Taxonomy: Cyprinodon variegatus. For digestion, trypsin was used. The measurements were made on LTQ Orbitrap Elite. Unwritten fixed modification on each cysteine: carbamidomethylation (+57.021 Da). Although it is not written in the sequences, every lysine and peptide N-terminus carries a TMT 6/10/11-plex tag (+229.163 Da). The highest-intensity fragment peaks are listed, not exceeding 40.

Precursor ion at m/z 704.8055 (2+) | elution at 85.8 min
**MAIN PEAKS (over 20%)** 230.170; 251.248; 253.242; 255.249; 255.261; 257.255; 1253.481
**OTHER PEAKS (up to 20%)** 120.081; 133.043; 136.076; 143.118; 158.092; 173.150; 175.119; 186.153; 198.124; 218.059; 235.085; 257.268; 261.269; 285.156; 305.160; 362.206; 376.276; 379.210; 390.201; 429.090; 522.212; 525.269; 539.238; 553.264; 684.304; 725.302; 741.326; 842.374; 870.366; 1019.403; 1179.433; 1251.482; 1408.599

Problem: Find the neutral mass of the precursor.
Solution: Applying (m/z − 1.00728) × 2 yields 1407.596 Da.

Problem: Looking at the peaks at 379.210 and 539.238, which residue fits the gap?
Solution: A difference of 160.028 is observed; it matches cysteine (C) with carbamidomethylation, residue mass 160.031.

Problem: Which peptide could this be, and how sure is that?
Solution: {"CYMGECGFR": "99%"}

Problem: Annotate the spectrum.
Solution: 175.12 y1+; 379.21 y3+; 539.24 y4+; 725.30 y6+; 1019.40 y8+; 390.20 b1+; 553.26 b2+; 684.30 b3+; 741.33 b4+; 870.37 b5+; 158.09 y1-NH3+; 305.16 y2-NH3+; 522.21 y4-NH3+; 362.21 a1+; 525.27 a2+; 842.37 a5+; 1408.60 precursor+; 120.08 Imm-F; 133.04 Imm-C(cam); 136.08 Imm-Y; 230.17 tag ion

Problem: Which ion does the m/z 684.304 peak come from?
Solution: Assignment for m/z 684.304: b3+, i.e. the first 3 residues (CYM), charge 1+.